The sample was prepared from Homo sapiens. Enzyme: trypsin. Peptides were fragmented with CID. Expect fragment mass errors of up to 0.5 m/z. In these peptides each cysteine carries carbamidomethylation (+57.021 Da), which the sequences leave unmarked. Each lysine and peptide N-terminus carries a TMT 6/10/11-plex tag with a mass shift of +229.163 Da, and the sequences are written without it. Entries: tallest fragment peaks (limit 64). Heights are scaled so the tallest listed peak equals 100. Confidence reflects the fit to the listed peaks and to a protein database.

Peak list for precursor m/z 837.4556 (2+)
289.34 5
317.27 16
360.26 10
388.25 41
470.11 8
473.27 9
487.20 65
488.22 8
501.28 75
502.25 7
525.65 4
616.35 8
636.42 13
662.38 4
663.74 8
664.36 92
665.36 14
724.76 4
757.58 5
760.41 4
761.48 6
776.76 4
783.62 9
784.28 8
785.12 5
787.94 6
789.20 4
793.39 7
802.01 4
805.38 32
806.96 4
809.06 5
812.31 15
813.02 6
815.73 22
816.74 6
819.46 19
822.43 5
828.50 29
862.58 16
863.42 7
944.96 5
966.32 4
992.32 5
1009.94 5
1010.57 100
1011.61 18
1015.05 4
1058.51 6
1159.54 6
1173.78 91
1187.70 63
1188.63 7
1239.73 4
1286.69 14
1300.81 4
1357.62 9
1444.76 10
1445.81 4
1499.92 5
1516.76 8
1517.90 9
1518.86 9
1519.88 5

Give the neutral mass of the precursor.
It comes to 1672.897 Da, via (m/z − 1.00728) × 2.

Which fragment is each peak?
a1 at 289.34 | b1 at 317.27 | a2 at 360.26 | b2 at 388.25 | y4-NH3 at 470.11 | a3 at 473.27 | y4 at 487.20 | y4+i at 488.22 | b3 at 501.28 | b3+i at 502.25 | y5 at 616.35 | a4 at 636.42 | b4 at 664.36 | b4+i at 665.36 | b5 at 761.48 | y7 at 812.31 | precursor-H2O^2 at 828.50 | b6 at 862.58 | b6+i at 863.42 | y9 at 1010.57 | y9+i at 1011.61 | b8 at 1058.51 | y10 at 1173.78 | b9 at 1187.70 | b9+i at 1188.63 | y11 at 1286.69 | y12 at 1357.62 | b12 at 1499.92

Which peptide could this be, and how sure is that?
SAIYPTPVEPSQR 0.99

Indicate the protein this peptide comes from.
Dedicator of cytokinesis protein 4 (DOCK4, Q8N1I0), residues 1724 to 1736.

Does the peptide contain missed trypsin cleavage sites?
There are none.

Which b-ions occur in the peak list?
b1, b2, b3, b4, b5, b6, b8, b9 and b12.

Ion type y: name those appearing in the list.
y4, y5, y7, y9, y10, y11 and y12.